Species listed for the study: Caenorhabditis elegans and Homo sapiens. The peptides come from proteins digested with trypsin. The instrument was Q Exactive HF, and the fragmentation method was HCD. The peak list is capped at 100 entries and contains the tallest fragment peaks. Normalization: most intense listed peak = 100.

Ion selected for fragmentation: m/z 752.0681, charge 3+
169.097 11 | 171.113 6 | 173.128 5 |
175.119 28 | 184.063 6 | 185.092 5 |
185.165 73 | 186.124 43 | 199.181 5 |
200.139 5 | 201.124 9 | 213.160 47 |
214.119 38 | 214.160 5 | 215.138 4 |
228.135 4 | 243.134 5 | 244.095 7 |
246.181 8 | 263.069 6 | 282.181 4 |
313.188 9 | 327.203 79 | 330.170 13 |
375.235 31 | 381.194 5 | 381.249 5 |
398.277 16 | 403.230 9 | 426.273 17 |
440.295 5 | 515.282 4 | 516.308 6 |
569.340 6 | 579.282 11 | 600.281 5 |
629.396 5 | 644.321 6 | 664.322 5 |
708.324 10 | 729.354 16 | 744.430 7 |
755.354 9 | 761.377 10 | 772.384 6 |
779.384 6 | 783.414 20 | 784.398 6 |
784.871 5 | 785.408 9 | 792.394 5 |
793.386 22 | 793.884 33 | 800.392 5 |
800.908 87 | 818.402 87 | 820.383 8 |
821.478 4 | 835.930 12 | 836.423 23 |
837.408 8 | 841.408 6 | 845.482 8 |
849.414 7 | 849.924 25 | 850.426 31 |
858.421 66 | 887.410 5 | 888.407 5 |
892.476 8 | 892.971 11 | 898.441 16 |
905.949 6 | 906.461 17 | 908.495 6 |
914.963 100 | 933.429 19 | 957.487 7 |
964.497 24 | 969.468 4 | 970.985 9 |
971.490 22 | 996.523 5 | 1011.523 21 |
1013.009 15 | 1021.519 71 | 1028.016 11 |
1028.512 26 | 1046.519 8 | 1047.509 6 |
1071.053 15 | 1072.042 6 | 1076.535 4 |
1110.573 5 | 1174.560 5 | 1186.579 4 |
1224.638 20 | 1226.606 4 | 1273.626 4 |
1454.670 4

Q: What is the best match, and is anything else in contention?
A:
1. IVNVIDGNRVQIDGPSSDVTR, 0.99

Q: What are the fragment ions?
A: 175.12 = y1; 375.24 = y3; 664.32 = y6; 761.38 = y7; 381.19 = y7++; 818.40 = y8; 933.43 = y9; 1046.52 = y10; 800.91 = y15++; 858.42 = y16++; 914.96 = y17++; 964.50 = y18++; 1021.52 = y19++; 1071.05 = y20++; 213.16 = b2; 327.20 = b3; 426.27 = b4; 800.39 = y8-H2O; 1028.51 = y10-H2O; 579.28 = y11-NH3++; 792.39 = y15-NH3++; 849.41 = y16-H2O++; 905.95 = y17-H2O++; 1013.01 = y19-NH3++; 185.17 = a2; 398.28 = a4; 173.13 = VT-CO internal; 185.09 = PS internal; 186.12 = VN-CO internal; 200.14 = VQ-CO internal; 201.12 = VT internal; 214.12 = VN internal; 228.14 = VQ internal; 313.19 = VNV internal

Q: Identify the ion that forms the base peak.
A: The peak at m/z 914.963 is the ion y17++, which here means the last 17 residues (IDGNRVQIDGPSSDVTR), charge 2+.

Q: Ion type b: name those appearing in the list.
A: b2, b3 and b4.